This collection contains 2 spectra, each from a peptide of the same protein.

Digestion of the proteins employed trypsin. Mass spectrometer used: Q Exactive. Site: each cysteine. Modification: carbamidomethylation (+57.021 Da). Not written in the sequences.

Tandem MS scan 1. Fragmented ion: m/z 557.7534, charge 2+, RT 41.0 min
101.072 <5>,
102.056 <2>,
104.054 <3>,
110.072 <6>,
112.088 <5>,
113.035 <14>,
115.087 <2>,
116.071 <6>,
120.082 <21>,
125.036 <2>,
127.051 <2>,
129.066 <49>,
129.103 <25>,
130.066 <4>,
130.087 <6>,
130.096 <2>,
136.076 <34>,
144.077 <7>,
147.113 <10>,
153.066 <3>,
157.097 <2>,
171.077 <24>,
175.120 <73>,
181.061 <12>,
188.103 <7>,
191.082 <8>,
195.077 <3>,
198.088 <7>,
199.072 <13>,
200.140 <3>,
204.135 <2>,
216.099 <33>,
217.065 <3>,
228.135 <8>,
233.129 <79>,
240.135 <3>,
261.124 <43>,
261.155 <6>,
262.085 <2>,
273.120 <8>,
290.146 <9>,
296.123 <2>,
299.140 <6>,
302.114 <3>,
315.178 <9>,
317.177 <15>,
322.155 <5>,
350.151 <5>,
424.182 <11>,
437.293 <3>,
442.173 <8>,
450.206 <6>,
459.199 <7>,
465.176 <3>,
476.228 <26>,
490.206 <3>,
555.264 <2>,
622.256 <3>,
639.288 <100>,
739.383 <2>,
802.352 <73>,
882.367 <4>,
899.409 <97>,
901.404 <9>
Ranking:
* TNPYYWDR - almost certain, 99%
Annotated peaks: R-NH3 immonium (112.088), Y immonium (136.076), y1+ (175.120), a2+ (188.103), b2-H2O+ (198.088), b2-NH3+ (199.072), b2+ (216.099), internal PY-CO (233.129), internal PY (261.124), y2-NH3+ (273.120), y2+ (290.146), b3-NH3+ (296.123), internal WD (302.114), internal YW-CO (322.155), internal YW (350.151), y6++ (450.206), y3-NH3+ (459.199), internal YWD (465.176), y3+ (476.228), b5-NH3+ (622.256), b5+ (639.288), y5+ (802.352), y6+ (899.409)

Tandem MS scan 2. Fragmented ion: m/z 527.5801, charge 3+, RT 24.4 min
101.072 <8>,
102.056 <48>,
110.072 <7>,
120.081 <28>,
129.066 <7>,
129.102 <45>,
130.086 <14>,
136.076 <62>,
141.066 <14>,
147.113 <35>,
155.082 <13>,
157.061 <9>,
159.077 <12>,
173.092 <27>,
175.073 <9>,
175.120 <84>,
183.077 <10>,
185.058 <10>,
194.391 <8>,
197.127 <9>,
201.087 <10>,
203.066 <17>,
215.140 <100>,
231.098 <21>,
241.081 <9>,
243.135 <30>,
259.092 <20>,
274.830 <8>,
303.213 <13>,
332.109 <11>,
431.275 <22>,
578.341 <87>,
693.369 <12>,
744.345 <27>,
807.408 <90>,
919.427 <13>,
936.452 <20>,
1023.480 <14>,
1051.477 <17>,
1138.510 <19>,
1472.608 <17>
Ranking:
* IEEASDENDFQKR - almost certain, 99%
Annotated peaks: Q immonium (101.072), E immonium (102.056), F immonium (120.081), internal AS-H2O (141.066), internal AS (159.077), internal EA-CO (173.092), internal SD-CO (175.073), y1+ (175.120), internal EA-H2O (183.077), internal SD-H2O (185.058), internal EA (201.087), internal SD (203.066), a2+ (215.140), internal EE-CO (231.098), internal EE-H2O (241.081), b2+ (243.135), internal EE (259.092), y2+ (303.213), internal SDE (332.109), y3+ (431.275), y4+ (578.341), y5+ (693.369), y6+ (807.408), y7-NH3+ (919.427), y7+ (936.452), y8+ (1051.477), y9+ (1138.510)

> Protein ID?
ABC transporter, substrate-binding protein, family 5 (FUT82_03570, A0A0B7GVL9, Treponema phagedenis).

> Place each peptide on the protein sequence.
TNPYYWDR (239-246), IEEASDENDFQKR (467-479).

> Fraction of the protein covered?
Of 555 residues, they cover 21 (4%).